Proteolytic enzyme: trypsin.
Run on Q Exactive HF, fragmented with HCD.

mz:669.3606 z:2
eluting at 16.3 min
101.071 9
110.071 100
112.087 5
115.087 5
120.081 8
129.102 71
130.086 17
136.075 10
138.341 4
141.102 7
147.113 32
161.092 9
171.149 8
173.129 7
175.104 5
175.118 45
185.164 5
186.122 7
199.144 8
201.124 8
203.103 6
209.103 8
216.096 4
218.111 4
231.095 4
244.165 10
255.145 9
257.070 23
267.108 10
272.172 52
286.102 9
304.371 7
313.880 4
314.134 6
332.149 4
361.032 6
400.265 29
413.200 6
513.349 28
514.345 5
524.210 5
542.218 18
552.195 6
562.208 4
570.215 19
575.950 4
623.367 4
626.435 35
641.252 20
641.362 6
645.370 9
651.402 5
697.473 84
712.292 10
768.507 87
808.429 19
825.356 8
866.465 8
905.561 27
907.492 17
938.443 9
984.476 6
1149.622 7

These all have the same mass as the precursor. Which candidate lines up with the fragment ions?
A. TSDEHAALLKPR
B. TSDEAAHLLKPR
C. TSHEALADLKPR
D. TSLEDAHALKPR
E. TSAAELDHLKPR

A

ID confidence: confident
Marked peaks: 110.071 (Imm-H), 112.087 (Imm-R-17), 161.092 (a2), 175.118 (y1), 209.103 (int. HA), 255.145 (y2-17), 267.108 (int. EH), 272.172 (y2), 286.102 (b3-18), 400.265 (y3), 513.349 (y4), 542.218 (a5), 552.195 (b5-18), 570.215 (b5), 626.435 (y5), 641.252 (b6), 697.473 (y6), 712.292 (b7), 768.507 (y7), 905.561 (y8), 938.443 (b9), 1149.622 (y10)